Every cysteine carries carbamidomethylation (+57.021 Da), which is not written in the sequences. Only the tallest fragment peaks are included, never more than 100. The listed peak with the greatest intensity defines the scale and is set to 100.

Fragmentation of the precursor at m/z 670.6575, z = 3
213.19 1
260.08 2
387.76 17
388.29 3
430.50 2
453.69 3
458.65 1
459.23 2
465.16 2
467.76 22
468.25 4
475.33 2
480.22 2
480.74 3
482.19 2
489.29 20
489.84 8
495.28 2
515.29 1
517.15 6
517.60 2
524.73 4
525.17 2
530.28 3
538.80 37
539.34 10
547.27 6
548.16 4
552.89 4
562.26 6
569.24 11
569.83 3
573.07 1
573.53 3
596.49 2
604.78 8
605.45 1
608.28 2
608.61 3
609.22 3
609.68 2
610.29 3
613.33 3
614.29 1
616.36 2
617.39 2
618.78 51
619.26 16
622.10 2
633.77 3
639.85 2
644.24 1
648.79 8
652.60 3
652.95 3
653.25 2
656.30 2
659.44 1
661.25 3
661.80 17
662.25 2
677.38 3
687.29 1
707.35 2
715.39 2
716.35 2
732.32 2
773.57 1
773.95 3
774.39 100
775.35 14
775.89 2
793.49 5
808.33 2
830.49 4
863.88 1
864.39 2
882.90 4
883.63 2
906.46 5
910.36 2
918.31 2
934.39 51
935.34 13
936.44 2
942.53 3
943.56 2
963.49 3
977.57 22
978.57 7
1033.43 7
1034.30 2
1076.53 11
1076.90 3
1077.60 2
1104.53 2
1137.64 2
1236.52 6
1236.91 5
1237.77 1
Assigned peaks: y5 at 562.26, y6 at 677.38, y7 at 774.39, y7++ at 387.76, y8 at 934.39, y8++ at 467.76, y9 at 1033.43, y9++ at 517.15, y10 at 1104.53, y10++ at 552.89, b7 at 793.49, b8 at 906.46, b8++ at 453.69, b9 at 977.57, b9++ at 489.29, b10 at 1076.53, b10++ at 538.80, b11 at 1236.52, b11++ at 618.78, b16++ at 882.90, y8 M+1 at 935.34, b9 M+1 at 978.57, y9 M+1 at 1034.30
Candidates, best first:
1. FHPNSPILAVCPDGCVAR (prob. 99%)
Formula: C87H136N26O25S2
Calculated mass: 2008.9611 Da
Precursor mass error: -5.2 ppm
Bonds covered: 8 of 17
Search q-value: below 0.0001
Protein match: Pyruvate kinase (AB1Y20_000413, A0AB34K904)
Position in protein: 436-453
Neutral mass: 2008.951 Da
Residues whose order the peaks leave open: F1-I7, G14-V16, A17-R18

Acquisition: The biological material was derived from Prymnesium parvum. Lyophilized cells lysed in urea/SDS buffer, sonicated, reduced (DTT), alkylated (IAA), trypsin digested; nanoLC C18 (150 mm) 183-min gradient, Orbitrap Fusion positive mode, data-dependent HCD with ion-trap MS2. Recorded for this sample: strain: 12B1; material: lyophilized cell pellet; extract: tryptic peptides (urea/SDS lysate). Protease used: trypsin. Run on Orbitrap Fusion, fragmented with CID. Fragments were measured at unit resolution, so match them within 0.5 m/z.